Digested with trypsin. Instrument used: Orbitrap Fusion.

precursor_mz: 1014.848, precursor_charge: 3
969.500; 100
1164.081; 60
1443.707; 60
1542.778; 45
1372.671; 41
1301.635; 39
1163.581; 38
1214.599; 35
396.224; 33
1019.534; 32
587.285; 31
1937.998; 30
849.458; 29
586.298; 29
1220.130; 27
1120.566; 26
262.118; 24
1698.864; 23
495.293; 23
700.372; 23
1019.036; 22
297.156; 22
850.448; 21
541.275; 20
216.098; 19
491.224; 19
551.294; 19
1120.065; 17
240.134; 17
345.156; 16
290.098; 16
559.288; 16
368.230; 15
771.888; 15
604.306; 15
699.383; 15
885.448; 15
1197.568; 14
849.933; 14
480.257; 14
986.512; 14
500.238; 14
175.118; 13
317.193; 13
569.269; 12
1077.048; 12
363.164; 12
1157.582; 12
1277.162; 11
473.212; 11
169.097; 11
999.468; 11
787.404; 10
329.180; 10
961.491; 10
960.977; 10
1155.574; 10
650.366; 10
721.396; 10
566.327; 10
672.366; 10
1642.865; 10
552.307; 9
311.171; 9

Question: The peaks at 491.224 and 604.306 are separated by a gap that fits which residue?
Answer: Taking the difference yields 113.082, in agreement with leucine or isoleucine (L/I), residue mass 113.084.

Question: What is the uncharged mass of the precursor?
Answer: 3041.522 Da, which is the difference m/z − 1.00728 multiplied by 3.

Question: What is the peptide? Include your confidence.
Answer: {"GAFNTLLSSDVPAAGVVAASGGNHGAAVAYAAR": "almost certain"}

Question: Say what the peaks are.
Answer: 175.12: y1 | 317.19: y3 | 480.26: y4 | 551.29: y5 | 650.37: y6 | 721.40: y7 | 849.46: y9 | 986.51: y10 | 1157.58: y12 | 1214.60: y13 | 1301.64: y14 | 1372.67: y15 | 1443.71: y16 | 1542.78: y17 | 771.89: y17++ | 1698.86: y19 | 849.93: y19++ | 885.45: y20++ | 1938.00: y22 | 969.50: y22++ | 1019.04: y23++ | 1120.07: y25++ | 1163.58: y26++ | 1220.13: y27++ | 491.22: b5 | 604.31: b6 | 1197.57: y13-NH3 | 960.98: y22-NH3++ | 473.21: b5-H2O | 586.30: b6-H2O | 587.29: b6-NH3 | 699.38: b7-H2O | 700.37: b7-NH3 | 787.40: b8-NH3 | 169.10: int(PA) | 216.10: int(NT) | 240.13: int(PAA) | 262.12: int(FN) | 290.10: int(SSD) | 297.16: int(PAAG) | 311.17: int(NTL-H2O) | 329.18: int(NTL) | 345.16: int(FNT-H2O) | 363.16: int(FNT) | 396.22: int(PAAGV) | 495.29: int(PAAGVV) | 1019.53: y23++ iso1 | 1120.57: y25++ iso1 | 1164.08: y26++ iso1

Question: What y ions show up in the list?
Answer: y1, y3, y4, y5, y6, y7, y9, y10, y12, y13, y14, y15, y16, y17, y19, y20, y22, y23, y25, y26 and y27.

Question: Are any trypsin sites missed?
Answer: Zero missed sites.